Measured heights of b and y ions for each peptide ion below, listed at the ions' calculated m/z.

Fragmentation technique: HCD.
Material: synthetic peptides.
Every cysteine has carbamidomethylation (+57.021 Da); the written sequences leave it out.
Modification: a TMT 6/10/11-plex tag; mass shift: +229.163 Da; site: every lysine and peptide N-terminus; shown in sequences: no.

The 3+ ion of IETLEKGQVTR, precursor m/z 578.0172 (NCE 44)
175.119/100.00 (y1+)
276.167/14.00 (y2+)
343.254/42.99 (b1+)
375.235/5.00 (y3+)
459.290/12.00 (y6++)
472.297/49.00 (b2+)
503.294/5.00 (y4+)
560.315/21.00 (y5+)
573.345/50.98 (b3+)
580.353/4.00 (y8++)
586.868/11.00 (b6++)
615.379/18.01 (b7++)
630.877/7.00 (y9++)
679.408/20.00 (b8++)
686.429/18.99 (b4+)
695.399/11.00 (y10++)
779.466/8.00 (b10++)
815.471/18.01 (b5+)
1046.616/4.00 (y7+)

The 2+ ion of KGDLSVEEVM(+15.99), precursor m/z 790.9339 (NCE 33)
166.053/31.01 (y1+)
265.122/18.99 (y2+)
480.300/20.00 (b5++)
529.834/16.00 (b6++)
587.428/4.00 (b1+)
594.355/48.00 (b7++)
658.877/100.00 (b8++)
708.411/25.00 (b9++)
872.561/2.00 (b4+)
959.593/5.00 (b5+)
1058.661/4.00 (b6+)
1187.704/5.00 (b7+)
1316.746/5.00 (b8+)

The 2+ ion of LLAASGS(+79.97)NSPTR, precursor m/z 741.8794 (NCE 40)
175.119/85.99 (y1+)
276.167/5.00 (y2+)
343.254/100.00 (b1+)
373.219/26.00 (y3+)
456.338/48.00 (b2+)
460.251/17.00 (y4+)
527.375/43.99 (b3+)
574.294/11.00 (y5+)
598.413/29.00 (b4+)
685.445/17.00 (b5+)

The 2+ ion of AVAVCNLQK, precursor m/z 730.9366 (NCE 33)
301.207/97.02 (b1+)
376.276/100.00 (y1+)
400.276/95.02 (b2+)
471.313/81.98 (b3+)
504.334/56.01 (y2+)
570.381/56.98 (b4+)
617.418/20.00 (y3+)
844.455/32.01 (b6+)
891.492/74.02 (y5+)
957.539/24.00 (b7+)
990.560/37.99 (y6+)
1061.598/58.01 (y7+)
1085.598/21.00 (b8+)
1160.666/33.01 (y8+)

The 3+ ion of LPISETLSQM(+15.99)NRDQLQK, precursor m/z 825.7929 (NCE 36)
343.254/100.00 (b1+)
376.276/22.22 (y1+)
440.307/4.04 (b2+)
504.334/12.12 (y2+)
508.806/2.02 (y6++)
553.391/7.07 (b3+)
565.828/5.05 (y7++)
617.418/7.07 (y3+)
640.423/3.03 (b4+)
745.477/14.14 (y4+)
746.891/2.02 (y10++)
769.466/8.08 (b5+)
803.433/2.02 (y11++)
808.437/1.01 (b12++)
853.956/2.02 (y12++)
860.504/8.08 (y5+)
865.951/2.02 (b13++)
870.513/8.08 (b6+)
918.478/1.01 (y13++)
961.994/4.04 (y14++)
983.597/5.05 (b7+)
1018.536/4.04 (y15++)
1050.552/1.01 (b16++)
1067.062/23.23 (y16++)
1070.630/4.04 (b8+)
1130.648/2.02 (y7+)
1198.688/2.02 (b9+)

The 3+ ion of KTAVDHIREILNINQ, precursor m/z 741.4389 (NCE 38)
147.076/62.01 (y1+)
261.119/23.00 (y2+)
294.218/10.00 (b1++)
344.742/21.00 (b2++)
380.260/11.00 (b3++)
429.794/8.00 (b4++)
487.308/52.00 (b5++)
555.837/15.00 (b6++)
587.428/12.00 (b1+)
612.379/6.00 (b7++)
690.430/7.00 (b8++)
754.951/15.00 (b9++)
759.513/4.00 (b3+)
811.493/14.00 (b10++)
868.035/18.01 (b11++)
925.057/100.00 (b12++)
973.608/28.00 (b5+)
981.599/9.00 (b13++)
1038.620/14.00 (b14++)
1249.701/5.00 (y10+)

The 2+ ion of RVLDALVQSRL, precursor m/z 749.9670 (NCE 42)
132.102/3.00 (y1+)
288.203/6.00 (y2+)
375.235/7.00 (y3+)
386.271/43.99 (b1+)
392.748/24.00 (b5++)
449.290/37.99 (b6++)
485.340/7.00 (b2+)
498.824/24.00 (b7++)
503.294/5.00 (y4+)
562.853/23.00 (b8++)
598.424/10.00 (b3+)
602.362/10.00 (y5+)
606.369/9.00 (b9++)
684.420/20.00 (b10++)
713.451/100.00 (b4+)
715.446/6.00 (y6+)
784.488/24.00 (b5+)
786.483/85.99 (y7+)
897.572/37.01 (b6+)
901.510/22.00 (y8+)
996.640/17.00 (b7+)
1014.594/11.00 (y9+)
1113.663/20.00 (y10+)
1124.699/7.00 (b8+)
1211.731/13.00 (b9+)

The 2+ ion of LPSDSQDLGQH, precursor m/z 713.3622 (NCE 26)
156.077/79.98 (y1+)
284.135/5.00 (y2+)
341.157/22.00 (y3+)
343.254/50.00 (b1+)
454.241/31.01 (y4+)
527.339/3.00 (b3+)
542.239/2.00 (y10++)
569.268/5.00 (y5+)
642.366/29.00 (b4+)
729.398/7.00 (b5+)
784.358/18.01 (y7+)
857.457/11.00 (b6+)
972.484/85.01 (b7+)
1083.470/56.98 (y10+)
1085.568/36.01 (b8+)
1142.589/33.01 (b9+)
1270.648/100.00 (b10+)

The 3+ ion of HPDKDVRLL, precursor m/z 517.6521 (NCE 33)
245.186/1.00 (y2+)
367.229/16.00 (b1+)
486.824/13.00 (y6++)
500.355/58.98 (y4+)
526.300/100.00 (b5++)
575.835/2.00 (b6++)
579.309/7.00 (b3+)
592.864/26.00 (y8++)
1184.720/1.00 (y8+)